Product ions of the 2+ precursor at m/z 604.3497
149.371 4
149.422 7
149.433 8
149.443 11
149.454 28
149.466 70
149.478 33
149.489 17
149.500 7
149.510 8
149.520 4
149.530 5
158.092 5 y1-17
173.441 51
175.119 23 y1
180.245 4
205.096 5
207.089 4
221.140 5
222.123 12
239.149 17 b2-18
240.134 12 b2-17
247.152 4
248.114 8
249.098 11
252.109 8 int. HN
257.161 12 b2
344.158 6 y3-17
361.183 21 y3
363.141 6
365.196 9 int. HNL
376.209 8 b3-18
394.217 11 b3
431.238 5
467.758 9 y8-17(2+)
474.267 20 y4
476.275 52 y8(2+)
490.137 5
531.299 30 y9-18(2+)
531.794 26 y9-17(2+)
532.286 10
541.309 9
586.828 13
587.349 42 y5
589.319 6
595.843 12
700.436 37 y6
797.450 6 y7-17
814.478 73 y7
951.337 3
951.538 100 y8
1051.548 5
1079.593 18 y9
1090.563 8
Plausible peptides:
* KQHNLLIGER | near certain
PTMs: none; Elemental formula: C52H90N18O15; Calculated mass: 1206.6833 Da; Mass error: +1.3 ppm; Protein match: Cell shape-determining protein MreB (mreB1, Q18CM0); Organism: Clostridioides difficile

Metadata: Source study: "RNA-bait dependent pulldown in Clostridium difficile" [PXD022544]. This sample is of Clostridioides difficile 630 origin. Proteins were proteolysed with trypsin. Data were collected with HCD fragmentation on Orbitrap Fusion.